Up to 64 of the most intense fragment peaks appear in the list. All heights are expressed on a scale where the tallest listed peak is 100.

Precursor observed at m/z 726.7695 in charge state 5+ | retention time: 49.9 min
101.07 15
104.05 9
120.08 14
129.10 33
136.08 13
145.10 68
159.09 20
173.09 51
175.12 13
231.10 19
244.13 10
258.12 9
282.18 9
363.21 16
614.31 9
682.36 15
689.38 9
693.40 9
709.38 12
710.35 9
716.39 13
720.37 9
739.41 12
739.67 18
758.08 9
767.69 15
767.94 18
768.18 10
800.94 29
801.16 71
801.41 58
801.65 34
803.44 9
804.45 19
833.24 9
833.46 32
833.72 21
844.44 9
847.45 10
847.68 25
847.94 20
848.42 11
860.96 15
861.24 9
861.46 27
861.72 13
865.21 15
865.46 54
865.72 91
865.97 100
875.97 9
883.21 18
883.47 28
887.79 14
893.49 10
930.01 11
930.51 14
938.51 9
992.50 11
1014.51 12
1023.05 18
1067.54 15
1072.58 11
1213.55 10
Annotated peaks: y14 2+ at 865.97; a2 at 145.10; b2 at 173.09; Imm-W at 159.09; y16 2+ at 1023.05; y26 3+ at 1067.54; Imm-Q at 101.07; y16 3+ at 682.36; y15 2+ isotope at 930.51; y1 at 175.12; y24 3+ at 992.50; y15 2+ at 930.01; y17 2+ at 1072.58; b3 at 244.13; y18 3+ at 758.08; y11 2+ at 693.40; y20 3+ at 844.44; Imm-M at 104.05
Proposed sequence: TAAWPKDEAEMQQVWKDMVEEQLLSEILRR, 90%
Formula: C159H253N43O50S2; Calculated monoisotopic mass: 3628.8018 Da; Precursor mass error: +2.6 ppm; Share of listed intensity explained: 31%; Precursor neutral mass: 3628.811 Da; Order not fixed by the main ion series: T1-A2, P5-K6, D7-E10, M11-Q12, D17-V19, E20-R29

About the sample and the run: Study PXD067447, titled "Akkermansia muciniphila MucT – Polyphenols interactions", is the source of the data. Sample organism: Akkermansia muciniphila ATCC BAA-835. Sample details: strain: MucT (ATCC BAA-835); material: cells; medium: basal medium; treatment: vehicle control; time: 12 h. Proteins were subjected to digestion with trypsin. Measured on Orbitrap Exploris 480 (HCD).